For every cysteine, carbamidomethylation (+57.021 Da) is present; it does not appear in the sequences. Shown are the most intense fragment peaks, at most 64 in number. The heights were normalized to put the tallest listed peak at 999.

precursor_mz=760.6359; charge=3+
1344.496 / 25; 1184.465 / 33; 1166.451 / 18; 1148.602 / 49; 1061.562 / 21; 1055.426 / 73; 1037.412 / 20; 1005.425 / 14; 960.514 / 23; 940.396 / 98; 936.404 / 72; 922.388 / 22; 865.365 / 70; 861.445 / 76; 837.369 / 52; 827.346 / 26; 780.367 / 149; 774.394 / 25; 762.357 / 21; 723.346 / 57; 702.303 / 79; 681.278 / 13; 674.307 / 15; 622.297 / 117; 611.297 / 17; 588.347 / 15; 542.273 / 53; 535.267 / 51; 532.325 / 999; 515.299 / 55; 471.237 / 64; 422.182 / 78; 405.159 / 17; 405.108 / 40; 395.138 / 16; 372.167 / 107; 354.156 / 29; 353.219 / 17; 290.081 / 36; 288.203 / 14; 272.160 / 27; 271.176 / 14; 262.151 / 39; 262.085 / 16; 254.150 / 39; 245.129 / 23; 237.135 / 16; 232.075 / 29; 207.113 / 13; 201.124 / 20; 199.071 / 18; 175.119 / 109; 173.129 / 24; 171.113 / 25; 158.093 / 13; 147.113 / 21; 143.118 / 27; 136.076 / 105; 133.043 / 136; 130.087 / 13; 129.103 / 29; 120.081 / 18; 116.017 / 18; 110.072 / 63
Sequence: SFHVACYACEDCGTSLCSR
Reliability: 0.99
Not ruled out: nothing close
PTMs: only the fixed ones | Formula: C91H138N28O33S4 | Calculated mass: 2278.8864 Da | Explained intensity: 57% | Bonds covered: 16 of 18 | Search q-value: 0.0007 | Measured neutral mass: 2278.886 Da
Assigned peaks:
110.072	Imm-H
120.081	Imm-F
133.043	Imm-C(cam)
136.076	Imm-Y
143.118	internal VA-CO
158.093	y1-NH3
171.113	internal VA
173.129	internal SL-CO
175.119	y1
201.124	internal SL
207.113	a2
232.075	internal AC
237.135	internal HV
262.085	internal CE-CO
262.151	y2
290.081	internal CE
354.156	b3-H2O
372.167	b3
395.138	internal ACY
405.108	internal CED
405.159	y3-NH3
422.182	y3
471.237	b4
535.267	y4
542.273	b5
622.297	y5
674.307	a6
702.303	b6
723.346	y6
762.357	y7-H2O
780.367	y7
837.369	a7
865.365	b7
922.388	y8-H2O
936.404	b8
940.396	y8
1037.412	y9-H2O
1055.426	y9
1166.451	y10-H2O
1184.465	y10
1344.496	y11

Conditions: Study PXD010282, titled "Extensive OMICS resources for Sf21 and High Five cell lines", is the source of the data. Organisms in this study: Spodoptera frugiperda and Trichoplusia ni. Sample conditions: strain: Sf21; material: cells; extract: tryptic peptides, high pH reversed-phase prefractionated; method: MaxQuant Andromeda peak list, HCD FTMS. Digestion was done with trypsin. These are deconvoluted peaks, so an ion of higher charge, the precursor included, can appear at its 1+ m/z.